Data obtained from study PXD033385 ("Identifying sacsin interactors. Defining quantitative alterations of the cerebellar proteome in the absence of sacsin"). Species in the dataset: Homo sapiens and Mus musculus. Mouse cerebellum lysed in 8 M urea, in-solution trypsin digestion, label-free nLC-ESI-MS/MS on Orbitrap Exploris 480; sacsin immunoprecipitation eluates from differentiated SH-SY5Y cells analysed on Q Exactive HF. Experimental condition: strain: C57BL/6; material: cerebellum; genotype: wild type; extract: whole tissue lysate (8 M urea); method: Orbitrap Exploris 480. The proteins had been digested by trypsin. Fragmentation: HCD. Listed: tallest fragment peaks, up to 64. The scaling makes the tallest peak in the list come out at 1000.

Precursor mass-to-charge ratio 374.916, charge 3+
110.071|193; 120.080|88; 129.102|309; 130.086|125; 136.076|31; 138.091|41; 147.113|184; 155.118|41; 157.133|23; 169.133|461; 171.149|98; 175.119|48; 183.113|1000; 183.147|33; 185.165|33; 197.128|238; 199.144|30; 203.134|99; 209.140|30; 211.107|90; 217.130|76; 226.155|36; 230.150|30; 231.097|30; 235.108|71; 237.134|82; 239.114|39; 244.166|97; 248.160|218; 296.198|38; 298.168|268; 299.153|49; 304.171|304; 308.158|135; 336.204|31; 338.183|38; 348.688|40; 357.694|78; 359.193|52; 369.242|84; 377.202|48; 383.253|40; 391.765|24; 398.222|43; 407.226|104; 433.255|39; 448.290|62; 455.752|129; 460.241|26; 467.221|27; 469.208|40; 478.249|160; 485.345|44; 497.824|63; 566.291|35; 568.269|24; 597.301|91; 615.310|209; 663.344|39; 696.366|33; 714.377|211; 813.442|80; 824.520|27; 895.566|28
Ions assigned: 129.102 (y1-H2O), 147.113 (y1), 130.086 (y1-NH3), 244.166 (y2), 369.242 (precursor-NH3³⁺), 497.824 (y9²⁺), 448.290 (y8²⁺), 383.253 (b7-NH3²⁺), 226.155 (y2-H2O), 895.566 (y8), 824.520 (y7), 391.765 (b7²⁺)
Peptide: KVAIIRTPPK - 90%
Bond coverage: 6 of 9
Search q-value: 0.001
Neutral mass: 1121.726 Da